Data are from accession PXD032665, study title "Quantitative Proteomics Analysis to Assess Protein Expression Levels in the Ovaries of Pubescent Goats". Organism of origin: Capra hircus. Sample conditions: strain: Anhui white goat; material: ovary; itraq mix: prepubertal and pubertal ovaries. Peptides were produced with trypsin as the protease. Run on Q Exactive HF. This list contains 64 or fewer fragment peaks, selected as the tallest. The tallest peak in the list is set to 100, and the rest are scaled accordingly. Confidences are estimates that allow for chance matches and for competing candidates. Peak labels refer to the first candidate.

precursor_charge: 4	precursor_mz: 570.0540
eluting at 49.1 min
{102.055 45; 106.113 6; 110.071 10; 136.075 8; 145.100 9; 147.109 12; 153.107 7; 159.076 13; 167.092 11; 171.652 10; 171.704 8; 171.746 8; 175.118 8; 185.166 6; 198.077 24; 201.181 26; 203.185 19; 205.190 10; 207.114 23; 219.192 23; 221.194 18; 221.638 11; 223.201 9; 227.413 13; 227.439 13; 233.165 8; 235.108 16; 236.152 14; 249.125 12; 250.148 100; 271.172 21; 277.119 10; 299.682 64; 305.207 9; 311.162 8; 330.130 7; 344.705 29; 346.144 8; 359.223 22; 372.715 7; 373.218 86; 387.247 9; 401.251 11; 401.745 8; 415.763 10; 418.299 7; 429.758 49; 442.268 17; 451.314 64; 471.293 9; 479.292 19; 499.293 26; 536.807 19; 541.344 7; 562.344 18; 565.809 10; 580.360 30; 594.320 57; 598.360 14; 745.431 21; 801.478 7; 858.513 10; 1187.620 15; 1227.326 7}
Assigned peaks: 451.31 y1 +K[iTRAQ8plex] | 580.36 y2 +E | 499.29 b1 +[iTRAQ8plex]-H[Carbamidomethyl] | 250.15 b1++ | 598.36 b2 +V | 299.68 b2++ | 745.43 b3 +F | 373.22 b3++ | 858.51 b4 +I | 429.76 b4++ | 479.29 b5++ +V | 536.81 b6++ +D | 1187.62 b7 +D | 594.32 b7++ | 562.34 y2-H2O | 471.29 a1 | 207.11 SF-CO internal | 235.11 SF internal | 249.13 FE-CO internal | 277.12 FE internal | 330.13 VDD internal | 102.06 imm(E) | 110.07 imm(H)
Possible sequences: {"[iTRAQ8plex]-H[Carbamidomethyl]VFIVDDFESFEK[iTRAQ8plex]": "75%"}
Observed mass: 2276.187 Da